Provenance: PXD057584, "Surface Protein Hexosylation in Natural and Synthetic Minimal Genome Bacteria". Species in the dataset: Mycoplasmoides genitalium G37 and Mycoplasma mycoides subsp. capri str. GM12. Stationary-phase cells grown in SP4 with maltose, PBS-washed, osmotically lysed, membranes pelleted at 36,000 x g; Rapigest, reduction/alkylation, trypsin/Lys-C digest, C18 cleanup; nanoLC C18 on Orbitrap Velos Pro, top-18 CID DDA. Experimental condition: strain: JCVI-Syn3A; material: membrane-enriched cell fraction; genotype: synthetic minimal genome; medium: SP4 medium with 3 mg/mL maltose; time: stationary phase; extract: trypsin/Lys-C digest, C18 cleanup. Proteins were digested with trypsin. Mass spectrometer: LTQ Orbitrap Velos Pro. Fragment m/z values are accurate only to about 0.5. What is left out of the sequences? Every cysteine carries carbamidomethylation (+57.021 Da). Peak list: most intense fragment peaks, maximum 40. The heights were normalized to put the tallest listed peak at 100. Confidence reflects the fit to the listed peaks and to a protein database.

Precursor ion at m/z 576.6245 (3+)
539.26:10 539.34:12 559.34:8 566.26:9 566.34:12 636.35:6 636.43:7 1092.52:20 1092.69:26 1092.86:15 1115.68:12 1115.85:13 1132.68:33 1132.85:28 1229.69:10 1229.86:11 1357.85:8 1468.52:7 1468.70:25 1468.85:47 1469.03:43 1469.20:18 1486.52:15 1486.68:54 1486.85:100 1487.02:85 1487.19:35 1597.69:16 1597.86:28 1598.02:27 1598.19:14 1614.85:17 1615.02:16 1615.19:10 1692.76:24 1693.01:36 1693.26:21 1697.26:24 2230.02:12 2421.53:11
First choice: LQEQHPDVEIYAASK
Posterior probability: 0.90
Mass error: -0.5 ppm | Backbone bonds with an ion: 5 of 14 | Measured neutral mass: 1726.852 Da
Peak assignments:
ion	m/z
b5	636.43
y10	1092.69
y11	1229.86
y12	1357.85
y13	1486.85
y14-NH3	1597.86
y14	1614.85